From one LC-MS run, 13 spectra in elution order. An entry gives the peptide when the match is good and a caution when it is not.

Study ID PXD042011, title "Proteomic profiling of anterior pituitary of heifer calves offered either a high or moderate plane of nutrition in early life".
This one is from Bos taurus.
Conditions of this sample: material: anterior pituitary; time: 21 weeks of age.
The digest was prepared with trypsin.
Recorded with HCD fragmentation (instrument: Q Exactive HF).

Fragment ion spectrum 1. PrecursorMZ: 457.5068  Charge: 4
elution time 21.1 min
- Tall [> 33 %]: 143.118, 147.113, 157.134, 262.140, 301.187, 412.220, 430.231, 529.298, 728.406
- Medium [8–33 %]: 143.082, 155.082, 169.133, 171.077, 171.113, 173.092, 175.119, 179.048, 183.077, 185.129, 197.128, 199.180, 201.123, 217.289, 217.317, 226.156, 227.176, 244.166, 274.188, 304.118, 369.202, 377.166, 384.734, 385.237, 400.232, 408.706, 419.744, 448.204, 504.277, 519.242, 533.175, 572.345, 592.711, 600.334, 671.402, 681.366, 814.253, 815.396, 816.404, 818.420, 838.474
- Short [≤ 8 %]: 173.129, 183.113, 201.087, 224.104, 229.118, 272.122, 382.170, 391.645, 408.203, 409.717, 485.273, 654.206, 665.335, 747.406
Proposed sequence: unknown
Neutral mass: 1825.998 Da

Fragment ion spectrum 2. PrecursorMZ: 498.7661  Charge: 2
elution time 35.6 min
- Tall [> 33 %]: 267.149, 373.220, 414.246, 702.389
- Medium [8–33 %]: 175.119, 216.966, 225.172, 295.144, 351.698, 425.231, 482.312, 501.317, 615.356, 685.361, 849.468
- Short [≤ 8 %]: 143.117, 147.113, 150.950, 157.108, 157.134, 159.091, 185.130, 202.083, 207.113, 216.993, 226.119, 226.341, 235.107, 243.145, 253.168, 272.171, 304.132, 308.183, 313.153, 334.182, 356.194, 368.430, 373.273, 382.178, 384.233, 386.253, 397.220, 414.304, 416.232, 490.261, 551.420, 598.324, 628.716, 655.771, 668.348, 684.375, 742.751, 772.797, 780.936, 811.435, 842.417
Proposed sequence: FFSNKPTR (confident, 99%)
PTMs: none
Formula: C46H69N13O12
Explained intensity: 68%
Cleavages seen: 6 of 7
Neutral mass: 995.518 Da
Residues the ladder does not order: P6-T7
Ion assignments: 157.108 y1-H2O+, 175.119 y1+, 202.083 internal SN, 207.113 internal FS-CO, 235.107 internal FS, 243.145 internal NK, 267.149 a2+, 295.144 b2+, 308.183 y5++, 351.698 y6++, 356.194 y3-NH3+, 373.220 y3+, 382.178 b3+, 416.232 y7-H2O++, 425.231 y7++, 490.261 precursor-NH3++, 501.317 y4+, 598.324 y5-NH3+, 615.356 y5+, 684.375 y6-H2O+, 685.361 y6-NH3+, 702.389 y6+, 849.468 y7+

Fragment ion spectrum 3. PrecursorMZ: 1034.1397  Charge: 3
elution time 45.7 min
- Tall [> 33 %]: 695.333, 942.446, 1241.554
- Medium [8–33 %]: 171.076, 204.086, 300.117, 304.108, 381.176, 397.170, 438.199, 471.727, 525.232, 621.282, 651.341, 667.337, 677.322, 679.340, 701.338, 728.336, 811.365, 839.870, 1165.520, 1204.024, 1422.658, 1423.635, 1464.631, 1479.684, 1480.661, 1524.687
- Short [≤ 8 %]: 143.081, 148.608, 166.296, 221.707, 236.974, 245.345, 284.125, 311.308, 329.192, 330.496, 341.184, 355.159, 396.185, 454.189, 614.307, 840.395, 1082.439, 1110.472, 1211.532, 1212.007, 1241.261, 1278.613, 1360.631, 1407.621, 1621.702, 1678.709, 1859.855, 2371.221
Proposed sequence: GLP[+15.9949]GP[+15.9949]P[+15.9949]GAP[+15.9949]GPQGFQGPPGEP[+15.9949]GEP[+15.9949]GASGPMGPR (unlikely, 30%); alternatively GLP[+15.9949]GPP[+15.9949]GAP[+15.9949]GP[+15.9949]QGFQGPPGEP[+15.9949]GEP[+15.9949]GASGPMGPR (unlikely, 10%)
Neutral mass: 3099.397 Da
Ion assignments under the best match: 143.081 internal P[+15.9949]G-CO, 171.076 internal P[+15.9949]G, 284.125 internal P[+15.9949]GP[+15.9949], 300.117 internal GEP[+15.9949], 329.192 y3+, 341.184 b4+, 355.159 internal P[+15.9949]P[+15.9949]GA, 381.176 internal PPGE, 396.185 internal P[+15.9949]GPQ, 397.170 internal P[+15.9949]GP[+15.9949]P[+15.9949], 454.189 internal P[+15.9949]GP[+15.9949]P[+15.9949]G, 471.727 y10++, 525.232 internal P[+15.9949]GP[+15.9949]P[+15.9949]GA, 614.307 y6+, 621.282 y13++, 667.337 a8+, 677.322 b8-H2O+, 695.333 b8+, 701.338 y7+, 811.365 y17++, 839.870 y18++, 942.446 y10+, 1241.554 y13+, 1422.658 b15+, 1479.684 b16+, 1524.687 y16+, 1859.855 b20+

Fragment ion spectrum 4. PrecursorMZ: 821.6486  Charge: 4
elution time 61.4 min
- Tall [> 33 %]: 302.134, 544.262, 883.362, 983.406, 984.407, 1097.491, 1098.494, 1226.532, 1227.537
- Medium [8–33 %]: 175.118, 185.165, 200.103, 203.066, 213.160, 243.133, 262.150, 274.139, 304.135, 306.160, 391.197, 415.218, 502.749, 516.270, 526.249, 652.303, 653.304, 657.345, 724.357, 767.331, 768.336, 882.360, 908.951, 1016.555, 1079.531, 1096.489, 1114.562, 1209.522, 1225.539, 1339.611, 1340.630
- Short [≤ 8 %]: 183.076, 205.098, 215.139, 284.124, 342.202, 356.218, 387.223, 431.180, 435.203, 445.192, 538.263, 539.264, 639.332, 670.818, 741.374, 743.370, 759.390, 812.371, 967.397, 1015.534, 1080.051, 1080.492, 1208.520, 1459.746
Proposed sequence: AQYSMAGFAQPSNLPSHPVQAADHLDSISSR via the M+1 peak (possible, 40%)
Neutral mass: 3282.565 Da (M+1 peak)
Ion assignments: 175.118 y1+, 183.076 b2-NH3+, 200.103 b2+, 262.150 y2+, 391.197 y11+++, 743.370 y21+++, 759.390 y7-H2O+, 908.951 y17++, 1114.562 y21++

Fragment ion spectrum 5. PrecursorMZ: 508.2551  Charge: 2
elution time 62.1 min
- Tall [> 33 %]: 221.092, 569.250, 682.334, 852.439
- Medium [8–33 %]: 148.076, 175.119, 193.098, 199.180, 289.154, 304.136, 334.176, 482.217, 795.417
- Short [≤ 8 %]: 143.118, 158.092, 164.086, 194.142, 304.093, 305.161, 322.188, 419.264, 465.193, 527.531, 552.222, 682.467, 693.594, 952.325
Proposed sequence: YGLLSC[+57.0215]FR (confident, 99%)
PTMs: carbamidomethylation on C6
Formula: C46H70N12O12S
Explained intensity: 85%
Cleavages seen: 7 of 7
Neutral mass: 1014.496 Da
Residues the ladder does not order: none
Ion assignments: 158.092 y1-NH3+, 175.119 y1+, 193.098 a2+, 221.092 b2+, 305.161 y2-NH3+, 322.188 y2+, 334.176 b3+, 465.193 y3-NH3+, 482.217 y3+, 552.222 y4-NH3+, 569.250 y4+, 682.334 y5+, 795.417 y6+, 852.439 y7+

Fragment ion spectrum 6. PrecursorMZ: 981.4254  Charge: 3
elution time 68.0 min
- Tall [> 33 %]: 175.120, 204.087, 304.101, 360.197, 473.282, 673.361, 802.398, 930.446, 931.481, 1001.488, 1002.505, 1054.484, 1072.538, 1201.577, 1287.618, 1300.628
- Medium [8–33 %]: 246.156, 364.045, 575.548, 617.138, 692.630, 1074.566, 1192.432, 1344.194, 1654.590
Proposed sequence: KQEDADQDMMMAGMASQAAQEAEINAR via the M+2 peak (probable, 90%)
PTMs: none
Formula: C115H190N36O46S4
Explained intensity: 50%
Cleavages seen: 10 of 26
Neutral mass: 2941.254 Da (M+2 peak)
Residues the ladder does not order: K1-A15, S16-Q17, A22-E23
Ion assignments: 175.120 y1+, 246.156 y2+, 360.197 y3+, 473.282 y4+, 673.361 y6+, 802.398 y7+, 930.446 y8+, 1001.488 y9+, 1072.538 y10+, 1287.618 y12+

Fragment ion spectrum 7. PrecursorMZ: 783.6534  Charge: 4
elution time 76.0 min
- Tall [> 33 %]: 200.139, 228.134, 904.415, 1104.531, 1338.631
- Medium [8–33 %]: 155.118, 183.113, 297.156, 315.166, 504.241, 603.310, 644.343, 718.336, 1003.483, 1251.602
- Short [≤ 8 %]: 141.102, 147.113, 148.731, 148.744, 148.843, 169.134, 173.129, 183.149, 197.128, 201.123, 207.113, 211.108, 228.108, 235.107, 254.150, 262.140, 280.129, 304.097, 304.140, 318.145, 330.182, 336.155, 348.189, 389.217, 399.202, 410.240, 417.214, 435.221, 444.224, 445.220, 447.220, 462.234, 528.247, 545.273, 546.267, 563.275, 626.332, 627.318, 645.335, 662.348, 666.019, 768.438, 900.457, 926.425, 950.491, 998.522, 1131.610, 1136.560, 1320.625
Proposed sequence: SSGELDHTVPLPVGGFSYVQGHVGLHLSNK (possible, 55%)
Neutral mass: 3130.584 Da
Ion assignments: 147.113 y1+, 330.182 y3-H2O+, 348.189 y3+, 666.019 y19+++, 768.438 y7+, 900.457 y17++, 926.425 b9+, 998.522 y19++, 1136.560 b11+

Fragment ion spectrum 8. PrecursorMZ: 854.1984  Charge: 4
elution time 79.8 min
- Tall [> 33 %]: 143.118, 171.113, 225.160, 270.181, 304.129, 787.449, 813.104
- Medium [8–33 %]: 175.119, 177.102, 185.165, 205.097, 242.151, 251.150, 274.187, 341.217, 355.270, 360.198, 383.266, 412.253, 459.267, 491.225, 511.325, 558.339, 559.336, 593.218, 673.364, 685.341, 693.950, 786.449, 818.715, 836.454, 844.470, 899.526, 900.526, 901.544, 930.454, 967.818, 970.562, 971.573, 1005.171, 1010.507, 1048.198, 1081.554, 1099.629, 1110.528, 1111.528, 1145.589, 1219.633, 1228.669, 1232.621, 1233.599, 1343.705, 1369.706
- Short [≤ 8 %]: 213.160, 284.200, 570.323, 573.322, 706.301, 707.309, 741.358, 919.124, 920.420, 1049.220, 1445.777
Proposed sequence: VAVIQFSDDPRVEFLLNVHSSKDEVQNAVR via the M+2 peak (probable, 90%)
PTMs: none
Formula: C150H239N43O48
Explained intensity: 46%
Cleavages seen: 12 of 29
Neutral mass: 3412.764 Da (M+2 peak)
Residues the ladder does not order: V1-A2, F6-D9, P10-V18, S21-K22, D23-Q26, N27-A28
Ion assignments: 143.118 a2+, 171.113 b2+, 175.119 y1+, 185.165 internal VI-CO, 213.160 internal VI, 242.151 internal IQ, 270.181 b3+, 274.187 y2+, 341.217 internal VIQ, 355.270 a4+, 383.266 b4+, 412.253 internal AVIQ, 459.267 y4+, 511.325 b5+, 685.341 y12++, 813.104 y21+++, 930.454 y8+, 967.818 y25+++, 1010.507 y26+++, 1048.198 y27+++, 1145.589 y10+, 1232.621 y11+

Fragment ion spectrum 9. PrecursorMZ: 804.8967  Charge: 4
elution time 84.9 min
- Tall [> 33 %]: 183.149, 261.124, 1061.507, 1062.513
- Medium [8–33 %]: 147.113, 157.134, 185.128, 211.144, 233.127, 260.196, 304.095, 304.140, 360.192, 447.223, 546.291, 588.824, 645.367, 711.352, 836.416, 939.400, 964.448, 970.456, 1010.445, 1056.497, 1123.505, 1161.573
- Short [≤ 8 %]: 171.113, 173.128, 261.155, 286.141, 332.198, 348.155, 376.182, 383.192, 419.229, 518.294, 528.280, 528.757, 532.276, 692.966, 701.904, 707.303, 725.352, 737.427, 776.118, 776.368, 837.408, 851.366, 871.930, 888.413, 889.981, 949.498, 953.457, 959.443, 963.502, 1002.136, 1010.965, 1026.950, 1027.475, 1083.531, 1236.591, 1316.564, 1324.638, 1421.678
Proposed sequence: LGNPTRSEDLLDYGPFRDIPAYSQDTFK via the M+1 peak (probable, 90%)
PTMs: none
Formula: C144H215N37O47
Explained intensity: 10%
Cleavages seen: 8 of 27
Neutral mass: 3215.558 Da (M+1 peak)
Residues the ladder does not order: L1-G2, N3-D9, L11-I19, S23-F27
Ion assignments: 147.113 y1+, 171.113 b2+, 528.757 y9++, 725.352 y6+, 837.408 b8-H2O+, 888.413 y7+, 959.443 y8+, 970.456 b9+, 1056.497 y9+, 1083.531 b10+, 1236.591 y21-H2O++

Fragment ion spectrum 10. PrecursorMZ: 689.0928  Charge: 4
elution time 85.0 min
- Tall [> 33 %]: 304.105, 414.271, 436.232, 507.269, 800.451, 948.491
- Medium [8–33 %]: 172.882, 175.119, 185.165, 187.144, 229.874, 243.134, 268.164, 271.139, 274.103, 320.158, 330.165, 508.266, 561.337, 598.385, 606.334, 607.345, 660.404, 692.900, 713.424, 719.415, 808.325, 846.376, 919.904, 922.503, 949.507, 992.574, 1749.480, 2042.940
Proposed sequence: GSDPSVHQRPPSEMADFLSDAIPGLK via the M+2 peak (possible, 60%)
Neutral mass: 2752.342 Da (M+2 peak)
Ion assignments: 268.164 internal IPG, 274.103 internal SDA, 414.271 y4+, 598.385 y6+, 713.424 y7+, 800.451 y8+, 846.376 b16++, 919.904 b17++

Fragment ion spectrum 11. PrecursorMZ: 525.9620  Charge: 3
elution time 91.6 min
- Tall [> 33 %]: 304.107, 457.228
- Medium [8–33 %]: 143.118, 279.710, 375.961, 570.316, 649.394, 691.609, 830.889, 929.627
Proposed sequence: RWNLQEVFLELK via the M+1 peak (probable, 85%)
PTMs: none
Formula: C74H115N19O19
Explained intensity: 27%
Cleavages seen: 3 of 11
Neutral mass: 1574.864 Da (M+1 peak)
Residues the ladder does not order: R1-N3, Q5-V7, F8-K12
Ion assignments: 457.228 b3+, 570.316 b4+, 649.394 y5+

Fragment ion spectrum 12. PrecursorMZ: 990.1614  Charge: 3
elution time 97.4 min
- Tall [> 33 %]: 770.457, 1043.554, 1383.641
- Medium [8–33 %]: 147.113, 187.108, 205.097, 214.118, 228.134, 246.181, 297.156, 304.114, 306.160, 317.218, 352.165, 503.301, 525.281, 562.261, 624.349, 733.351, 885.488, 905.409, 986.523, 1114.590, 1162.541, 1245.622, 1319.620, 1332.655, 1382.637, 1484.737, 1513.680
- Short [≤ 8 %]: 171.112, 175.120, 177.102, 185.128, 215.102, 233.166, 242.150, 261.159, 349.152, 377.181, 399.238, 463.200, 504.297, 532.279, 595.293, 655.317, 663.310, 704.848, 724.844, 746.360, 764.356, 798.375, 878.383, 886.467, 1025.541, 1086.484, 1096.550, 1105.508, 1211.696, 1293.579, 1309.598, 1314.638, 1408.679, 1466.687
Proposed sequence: VNYGQTTNINGFVGAVSMAGTDPGLWAVK via the M+1 peak (confident, 99%)
PTMs: none
Formula: C132H203N35O41S
Explained intensity: 64%
Cleavages seen: 21 of 28
Neutral mass: 2967.462 Da (M+1 peak)
Residues the ladder does not order: V1-N2, G4-Q5, I9-N10, G14-V16, P23-L25
Ion assignments: 147.113 y1+, 171.112 internal AV, 177.102 internal GF-CO, 187.108 internal VS, 205.097 internal GF, 214.118 b2+, 228.134 internal NI, 246.181 y2+, 317.218 y3+, 349.152 internal YGQ, 377.181 b3+, 503.301 y4+, 525.281 internal PGLWA, 562.261 b5+, 624.349 internal PGLWAV, 663.310 b6+, 746.360 b7-H2O+, 764.356 b7+, 770.457 y7+, 878.383 b8+, 885.488 y8+, 986.523 y9+, 1025.541 y10-H2O+, 1043.554 y10+, 1105.508 b10+, 1114.590 y11+, 1162.541 b11+, 1245.622 y12+, 1309.598 b12+, 1314.638 y13-H2O+, 1332.655 y13+, 1408.679 b13+, 1484.737 y15-H2O+

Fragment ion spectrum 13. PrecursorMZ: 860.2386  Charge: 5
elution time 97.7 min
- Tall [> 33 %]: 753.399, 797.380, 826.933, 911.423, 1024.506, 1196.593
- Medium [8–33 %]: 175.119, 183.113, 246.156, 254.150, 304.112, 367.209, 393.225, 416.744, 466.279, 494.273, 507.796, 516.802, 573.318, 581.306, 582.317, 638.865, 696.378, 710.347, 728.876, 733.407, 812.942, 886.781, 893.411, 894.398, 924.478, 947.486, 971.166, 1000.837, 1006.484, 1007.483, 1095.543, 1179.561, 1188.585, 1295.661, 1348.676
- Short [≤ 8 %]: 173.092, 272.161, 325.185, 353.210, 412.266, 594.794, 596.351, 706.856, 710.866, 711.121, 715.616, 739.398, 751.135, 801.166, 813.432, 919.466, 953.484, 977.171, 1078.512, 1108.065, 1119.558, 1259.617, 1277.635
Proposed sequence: RAALPSHVVTMLDNFPTNLHPMSQLSAAVTALNSESTFAR via the M+2 peak (possible, 60%); alternatively RAALPSHVVTMLDNFPTN[+0.9840]LHPMSQLSAAVTALNSESTFAR via the M+1 peak (unlikely, 20%); alternatively RAALPSHVVTMLDNFPTNLHPMSQ[+0.9840]LSAAVTALNSESTFAR via the M+1 peak (unlikely, 15%)
Neutral mass: 4296.157 Da (M+2 peak)
Ion assignments under the best match: 173.092 internal TA, 175.119 y1+, 246.156 y2+, 254.150 internal LSA-H2O, 272.161 internal LSA, 304.112 internal SES, 367.209 b7++, 393.225 y3+, 412.266 b4+, 416.744 b8++, 466.279 b9++, 494.273 y4+, 507.796 b10-H2O++, 516.802 b10++, 573.318 b11-H2O++, 581.306 y5+, 582.317 b11++, 596.351 b6+, 638.865 b12++, 696.378 b13++, 710.347 y6+, 733.407 b7+, 753.399 b14++, 797.380 y7+, 826.933 b15++, 886.781 b24+++, 893.411 y8-H2O+, 894.398 y8-NH3+, 911.423 y8+, 924.478 b25+++, 953.484 b26+++, 977.171 b27+++, 1000.837 b28+++, 1007.483 y9-NH3+, 1024.506 y9+, 1078.512 y10-NH3+, 1095.543 y10+, 1179.561 y11-NH3+, 1196.593 y11+, 1295.661 y12+, 1348.676 y13-H2O+